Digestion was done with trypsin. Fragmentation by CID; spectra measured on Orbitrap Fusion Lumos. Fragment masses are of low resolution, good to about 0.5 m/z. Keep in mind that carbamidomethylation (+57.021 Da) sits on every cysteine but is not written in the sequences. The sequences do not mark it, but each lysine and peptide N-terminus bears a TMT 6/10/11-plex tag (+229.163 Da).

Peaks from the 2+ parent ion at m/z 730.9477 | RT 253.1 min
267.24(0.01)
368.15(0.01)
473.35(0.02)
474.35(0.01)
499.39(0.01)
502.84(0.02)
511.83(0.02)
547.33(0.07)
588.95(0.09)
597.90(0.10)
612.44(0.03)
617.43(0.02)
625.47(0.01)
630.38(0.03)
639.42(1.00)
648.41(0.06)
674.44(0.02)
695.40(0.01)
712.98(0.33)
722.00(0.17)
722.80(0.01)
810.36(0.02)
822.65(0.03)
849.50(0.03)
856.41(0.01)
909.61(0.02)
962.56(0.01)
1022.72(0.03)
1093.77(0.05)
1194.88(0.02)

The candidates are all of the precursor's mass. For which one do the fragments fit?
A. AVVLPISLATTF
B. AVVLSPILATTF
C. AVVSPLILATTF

A fits best. Match counts for b and y ions: 12 for A, 10 for B and 8 for C.

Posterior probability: 99%
Peak annotations:
y_2: 267.24
y_6: 639.42
y_8: 849.50
b_3: 499.39
b_4: 612.44
b_6: 822.65
b_7: 909.61
b_8: 1022.72
b_9: 1093.77
b_10: 1194.88
prec-H2O²⁺: 722.00